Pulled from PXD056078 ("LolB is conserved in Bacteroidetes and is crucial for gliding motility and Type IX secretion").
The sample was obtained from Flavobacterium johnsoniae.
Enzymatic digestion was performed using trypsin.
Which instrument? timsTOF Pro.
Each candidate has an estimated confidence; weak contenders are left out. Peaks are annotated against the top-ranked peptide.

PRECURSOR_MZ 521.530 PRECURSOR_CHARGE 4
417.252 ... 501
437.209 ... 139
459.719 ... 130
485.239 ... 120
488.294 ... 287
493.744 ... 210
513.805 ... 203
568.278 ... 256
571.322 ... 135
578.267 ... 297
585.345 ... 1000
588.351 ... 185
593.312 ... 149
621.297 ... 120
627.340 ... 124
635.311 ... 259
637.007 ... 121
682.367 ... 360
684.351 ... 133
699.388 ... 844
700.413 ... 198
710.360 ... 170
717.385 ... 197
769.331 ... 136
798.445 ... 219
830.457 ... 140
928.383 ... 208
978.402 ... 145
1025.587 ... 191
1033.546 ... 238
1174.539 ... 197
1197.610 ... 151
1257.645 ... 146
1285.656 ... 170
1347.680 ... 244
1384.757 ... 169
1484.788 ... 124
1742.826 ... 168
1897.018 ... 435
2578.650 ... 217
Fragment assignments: 417.252 y(3), 488.294 y(4), 585.345 y(5), 699.388 y(6), 798.445 y(7), 1025.587 y(9), 1897.018 y(16), 1285.656 b(10), 637.007 b(16)+++, 682.367 y(6)-NH3, 928.383 b(7)-NH3, 578.267 b(9)-NH3++, 684.351 b(11)-NH3++, 1257.645 a(10)
Ranking:
- WTNYKDHINLVNPANKR, secure, 99%
Modified residues: none
Molecular formula: C93H143N29O26
Calculated monoisotopic mass: 2082.0759 Da
Cleavages seen: 8 of 16
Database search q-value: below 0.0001
Observed mass: 2082.091 Da
Order not shown by the fragments: T2-I8, N9-L10, N15-K16